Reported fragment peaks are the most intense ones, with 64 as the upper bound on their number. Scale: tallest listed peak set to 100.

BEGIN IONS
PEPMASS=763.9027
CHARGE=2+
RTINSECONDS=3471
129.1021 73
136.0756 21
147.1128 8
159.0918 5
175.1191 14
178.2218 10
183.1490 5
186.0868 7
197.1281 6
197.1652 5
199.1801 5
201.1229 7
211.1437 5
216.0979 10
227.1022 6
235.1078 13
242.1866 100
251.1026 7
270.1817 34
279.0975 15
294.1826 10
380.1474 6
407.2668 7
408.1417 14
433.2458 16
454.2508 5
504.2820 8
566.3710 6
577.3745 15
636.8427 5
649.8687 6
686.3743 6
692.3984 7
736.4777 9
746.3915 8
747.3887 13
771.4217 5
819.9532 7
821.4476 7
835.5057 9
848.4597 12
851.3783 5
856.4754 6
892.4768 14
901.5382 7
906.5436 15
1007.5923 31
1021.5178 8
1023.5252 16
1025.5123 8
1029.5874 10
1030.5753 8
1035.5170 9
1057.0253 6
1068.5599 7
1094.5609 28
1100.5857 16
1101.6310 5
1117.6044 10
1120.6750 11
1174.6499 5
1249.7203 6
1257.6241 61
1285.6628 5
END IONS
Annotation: 129.1021 is a1 | 136.0756 is Y immonium | 147.1128 is y1 | 235.1078 is internal YA | 242.1866 is a2 | 270.1817 is b2 | 294.1826 is y2 | 407.2668 is y3 | 433.2458 is b3 | 504.2820 is b4 | 577.3745 is y5 | 692.3984 is y6 | 821.4476 is y7 | 892.4768 is y8 | 1023.5252 is y9 | 1094.5609 is y10 | 1257.6241 is y11
Interpretation: (cam)-VIYAMAEDGLLFK (prob. 65%)
Measured neutral mass: 1525.791 Da

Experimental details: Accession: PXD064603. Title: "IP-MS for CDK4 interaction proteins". The sample was sourced from Homo sapiens. Recorded for this sample: strain: HEK-293T; material: cells; genotype: Flag-CDK4 overexpression; treatment: anti-Flag immunoprecipitation; time: 48 h after transfection; extract: Flag M2-agarose pull-down, SDS-PAGE. Protease: trypsin. The peptide ions were fragmented by HCD; the mass spectrometer was Orbitrap Fusion Lumos.